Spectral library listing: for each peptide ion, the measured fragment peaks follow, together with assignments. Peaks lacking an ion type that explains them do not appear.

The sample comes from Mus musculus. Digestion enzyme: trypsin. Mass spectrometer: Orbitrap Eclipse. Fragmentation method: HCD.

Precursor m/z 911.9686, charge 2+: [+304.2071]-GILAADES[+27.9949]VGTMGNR
158.092 (rel. 0.107) "y1-NH3"
175.119 (rel. 0.353) "y1"
272.135 (rel. 0.124) "y2-NH3"
305.215 (rel. 0.166) "cleaved tag"
362.236 (rel. 0.731) "b1"
447.325 (rel. 0.321) "a2"
460.198 (rel. 0.079) "y4-NH3"
475.320 (rel. 0.601) "b2"
477.224 (rel. 0.133) "y4"
578.272 (rel. 0.078) "y5"
588.404 (rel. 0.476) "b3"
635.293 (rel. 0.190) "y6"
659.441 (rel. 0.399) "b4"
730.479 (rel. 0.255) "b5"
734.361 (rel. 0.096) "y7"
845.504 (rel. 0.262) "b6"
849.387 (rel. 0.293) "y8"
902.962 (rel. 0.084) "p-H2O++"
960.421 (rel. 0.105) "y9-H2O"
974.547 (rel. 0.096) "b7"
978.430 (rel. 1.000) "y9"
1089.577 (rel. 0.084) "b8"
1093.456 (rel. 0.205) "y10"
1164.495 (rel. 0.266) "y11"
1235.531 (rel. 0.304) "y12"
1348.614 (rel. 0.371) "y13"
1461.707 (rel. 0.084) "y14"
1620.801 (rel. 0.174) "a14"
1621.805 (rel. 0.260) "a14 isotope"
1648.811 (rel. 0.133) "b14"
Reliability: 0.90

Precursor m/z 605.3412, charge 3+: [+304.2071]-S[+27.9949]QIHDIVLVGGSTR
110.071 (rel. 0.261) "H immonium"
158.092 (rel. 0.020) "y1-NH3"
175.119 (rel. 0.067) "y1"
185.165 (rel. 0.022) "int(IV-CO)"
213.159 (rel. 0.025) "int(IV)"
229.118 (rel. 0.016) "int(DI)"
253.093 (rel. 0.106) "int(HD)"
259.140 (rel. 0.027) "y2-NH3"
305.214 (rel. 0.036) "cleaved tag"
346.172 (rel. 0.017) "y3-NH3"
366.177 (rel. 0.034) "int(IHD)"
385.728 (rel. 0.093) "y8-H2O++"
399.725 (rel. 0.160) "b4++"
420.220 (rel. 0.022) "y4"
420.242 (rel. 0.033) "b1"
457.238 (rel. 1.000) "b5++"
460.215 (rel. 0.035) "y5-NH3"
477.241 (rel. 0.169) "y5"
499.783 (rel. 0.117) "y10-H2O++"
513.781 (rel. 0.196) "b6++"
520.305 (rel. 0.031) "a2"
548.300 (rel. 0.224) "b2"
563.315 (rel. 0.120) "b7++"
576.310 (rel. 0.202) "y6"
633.389 (rel. 0.106) "a3"
660.381 (rel. 0.028) "b9-H2O++"
661.384 (rel. 0.314) "b3"
672.368 (rel. 0.019) "y7-NH3"
689.394 (rel. 0.289) "y7"
788.462 (rel. 0.297) "y8"
901.546 (rel. 0.170) "y9"
913.467 (rel. 0.019) "b5"
1016.572 (rel. 0.197) "y10"
1153.632 (rel. 0.059) "y11"
Reliability: 0.85